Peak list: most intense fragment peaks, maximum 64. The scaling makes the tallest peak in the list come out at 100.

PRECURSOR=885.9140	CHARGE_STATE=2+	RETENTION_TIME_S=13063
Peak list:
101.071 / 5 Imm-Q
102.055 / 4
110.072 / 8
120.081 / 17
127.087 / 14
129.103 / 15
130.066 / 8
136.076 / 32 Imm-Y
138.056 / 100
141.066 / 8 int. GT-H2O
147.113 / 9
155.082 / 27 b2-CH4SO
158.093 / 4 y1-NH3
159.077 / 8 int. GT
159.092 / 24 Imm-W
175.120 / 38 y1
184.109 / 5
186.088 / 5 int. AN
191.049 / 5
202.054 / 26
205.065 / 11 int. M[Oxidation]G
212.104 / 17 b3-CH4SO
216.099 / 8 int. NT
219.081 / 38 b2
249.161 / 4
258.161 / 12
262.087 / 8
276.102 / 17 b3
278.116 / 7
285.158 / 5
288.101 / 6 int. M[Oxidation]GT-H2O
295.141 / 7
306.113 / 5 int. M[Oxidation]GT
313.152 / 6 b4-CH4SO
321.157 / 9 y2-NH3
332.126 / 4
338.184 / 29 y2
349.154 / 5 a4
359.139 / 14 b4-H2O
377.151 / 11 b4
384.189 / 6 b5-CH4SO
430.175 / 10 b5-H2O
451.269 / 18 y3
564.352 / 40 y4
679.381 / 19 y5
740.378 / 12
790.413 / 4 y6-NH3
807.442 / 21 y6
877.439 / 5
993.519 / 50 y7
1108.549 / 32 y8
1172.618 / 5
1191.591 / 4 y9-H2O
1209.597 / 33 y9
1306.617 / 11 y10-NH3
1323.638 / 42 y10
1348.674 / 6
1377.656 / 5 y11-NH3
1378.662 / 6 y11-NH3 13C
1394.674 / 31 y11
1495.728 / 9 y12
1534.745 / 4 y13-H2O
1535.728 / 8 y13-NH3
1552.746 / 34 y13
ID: AM[Oxidation]GTANTDWQDLIYR (prob. 99%)
Modified residues: oxidation on M2 | Elemental formula: C76H115N21O26S | Mass error: +5.2 ppm | Precursor neutral mass: 1769.813 Da | Order not fixed by the main ion series: A1-M2

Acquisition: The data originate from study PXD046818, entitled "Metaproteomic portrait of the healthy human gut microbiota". Conditions of this sample: organism: human gut metagenome; material: feces; clinical group: healthy. The protease here was trypsin. Instrument = orbitrap; fragmentation = HCD.